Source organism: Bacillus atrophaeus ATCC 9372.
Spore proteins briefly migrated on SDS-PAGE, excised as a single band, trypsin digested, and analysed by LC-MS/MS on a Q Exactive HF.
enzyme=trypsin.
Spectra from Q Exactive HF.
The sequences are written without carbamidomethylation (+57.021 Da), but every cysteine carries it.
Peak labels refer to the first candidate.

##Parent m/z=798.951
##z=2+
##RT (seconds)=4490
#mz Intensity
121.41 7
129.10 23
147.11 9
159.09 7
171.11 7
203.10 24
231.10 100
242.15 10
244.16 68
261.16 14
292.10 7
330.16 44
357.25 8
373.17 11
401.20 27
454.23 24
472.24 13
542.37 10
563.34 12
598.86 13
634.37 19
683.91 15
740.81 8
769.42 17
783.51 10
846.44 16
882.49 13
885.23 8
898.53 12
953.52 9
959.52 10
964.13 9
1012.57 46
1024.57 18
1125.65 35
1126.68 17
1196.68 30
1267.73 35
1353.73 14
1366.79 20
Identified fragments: 129.10 is y1-18; 147.11 is y1; 171.11 is internal VA; 203.10 is a2; 231.10 is b2; 242.15 is internal QI; 244.16 is y2; 330.16 is b3; 357.25 is y3; 401.20 is b4; 454.23 is b5-18; 472.24 is b5; 542.37 is y5; 563.34 is y10(2+); 598.86 is y11(2+); 634.37 is y12(2+); 683.91 is y13(2+); 783.51 is y7; 898.53 is y8; 1012.57 is y9; 1125.65 is y10; 1196.68 is y11; 1267.73 is y12; 1353.73 is b13; 1366.79 is y13
Leading candidate: TEVAALNDQIGKLPK (confidence 0.99)
Modifications: none
Elemental formula: C70H121N19O23
Calculated monoisotopic mass: 1595.8883 Da
Share of listed intensity explained: 79%
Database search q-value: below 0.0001
Protein: Bifunctional cytochrome P450/NADPH--P450 reductase (BATR1942_01195, A0ABN3Z921)
Position in protein: 522-536
Residues the ladder does not order: T1-E2, Q9-I10, G11-K12